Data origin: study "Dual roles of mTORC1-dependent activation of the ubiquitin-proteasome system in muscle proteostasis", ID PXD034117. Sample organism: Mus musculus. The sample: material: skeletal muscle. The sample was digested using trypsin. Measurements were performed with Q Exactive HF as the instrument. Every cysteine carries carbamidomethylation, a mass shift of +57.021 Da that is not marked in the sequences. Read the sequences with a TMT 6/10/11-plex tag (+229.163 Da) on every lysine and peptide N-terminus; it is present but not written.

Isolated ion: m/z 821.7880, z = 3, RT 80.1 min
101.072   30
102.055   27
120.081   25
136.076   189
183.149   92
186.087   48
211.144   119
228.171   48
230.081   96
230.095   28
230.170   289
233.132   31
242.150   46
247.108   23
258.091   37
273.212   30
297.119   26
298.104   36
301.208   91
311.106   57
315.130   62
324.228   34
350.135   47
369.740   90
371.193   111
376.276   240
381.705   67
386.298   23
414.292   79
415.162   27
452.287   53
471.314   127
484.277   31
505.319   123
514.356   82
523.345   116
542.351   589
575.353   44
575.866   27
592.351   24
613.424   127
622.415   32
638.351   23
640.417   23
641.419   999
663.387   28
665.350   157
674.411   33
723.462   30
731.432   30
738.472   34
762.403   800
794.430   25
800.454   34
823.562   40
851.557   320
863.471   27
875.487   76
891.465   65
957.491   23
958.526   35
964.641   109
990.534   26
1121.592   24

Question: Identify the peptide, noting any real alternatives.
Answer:
1. AIGAVPLIQGEYM(ox)IPCEK 99%

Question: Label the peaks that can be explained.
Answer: 101.072 -> Q immonium, 102.055 -> E immonium, 136.076 -> Y immonium, 183.149 -> internal-PL-CO, 186.087 -> internal-QG, 211.144 -> internal-PL, 230.095 -> internal-PC-CO, 230.170 -> whole tag, 242.150 -> internal-IQ, 258.091 -> internal-PC, 273.212 -> a1, 297.119 -> internal-QGE-H2O, 301.208 -> b1, 311.106 -> internal-YM(ox), 315.130 -> internal-QGE, 324.228 -> internal-PLI, 350.135 -> internal-GEY, 376.276 -> y1, 381.705 -> y4 2+, 386.298 -> a2, 414.292 -> b2, 452.287 -> internal-PLIQ, 471.314 -> b3, 505.319 -> y2, 514.356 -> a4, 542.351 -> b4, 613.424 -> a5, 638.351 -> internal-PLIQGE, 641.419 -> b5, 665.350 -> y3, 738.472 -> b6, 762.403 -> y4, 800.454 -> p-CH4SO 3+, 823.562 -> a7, 851.557 -> b7, 875.487 -> y5, 958.526 -> y6-CH4SO, 964.641 -> b8, 1121.592 -> y7-CH4SO

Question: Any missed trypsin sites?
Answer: It has none.

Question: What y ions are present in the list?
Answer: y1, y2, y3, y4 and y5.

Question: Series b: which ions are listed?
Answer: b1, b2, b3, b4, b5, b6, b7 and b8.